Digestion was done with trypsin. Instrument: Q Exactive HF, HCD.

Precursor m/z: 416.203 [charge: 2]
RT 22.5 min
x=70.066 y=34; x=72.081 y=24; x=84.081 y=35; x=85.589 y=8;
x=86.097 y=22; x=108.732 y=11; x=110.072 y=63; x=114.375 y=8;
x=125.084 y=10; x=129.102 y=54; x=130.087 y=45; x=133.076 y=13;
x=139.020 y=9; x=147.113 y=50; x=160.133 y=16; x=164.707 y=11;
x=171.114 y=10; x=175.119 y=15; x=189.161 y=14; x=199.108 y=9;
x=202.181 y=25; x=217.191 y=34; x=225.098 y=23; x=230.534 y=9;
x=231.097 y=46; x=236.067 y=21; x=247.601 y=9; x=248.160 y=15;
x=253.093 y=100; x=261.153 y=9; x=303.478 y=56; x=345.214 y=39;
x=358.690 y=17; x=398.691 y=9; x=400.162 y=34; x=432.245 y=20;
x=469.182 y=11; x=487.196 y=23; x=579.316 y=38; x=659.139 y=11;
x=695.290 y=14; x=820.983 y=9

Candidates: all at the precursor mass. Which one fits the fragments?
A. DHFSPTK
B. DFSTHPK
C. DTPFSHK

Candidate A, DHFSPTK. Matched b and y fragment ions: 9 for A, 2 for B and 2 for C.

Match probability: 99%
Marked peaks:
70.066 → imm. P
84.081 → imm. K-NH3
110.072 → imm. H
129.102 → y(1)-H2O+
130.087 → y(1)-NH3+
147.113 → y(1)+
171.114 → internal-PT-CO
199.108 → internal-PT
225.098 → a(2)+
248.160 → y(2)+
253.093 → b(2)+
345.214 → y(3)+
358.690 → y(6)++
400.162 → b(3)+
432.245 → y(4)+
469.182 → b(4)-H2O+
487.196 → b(4)+
579.316 → y(5)+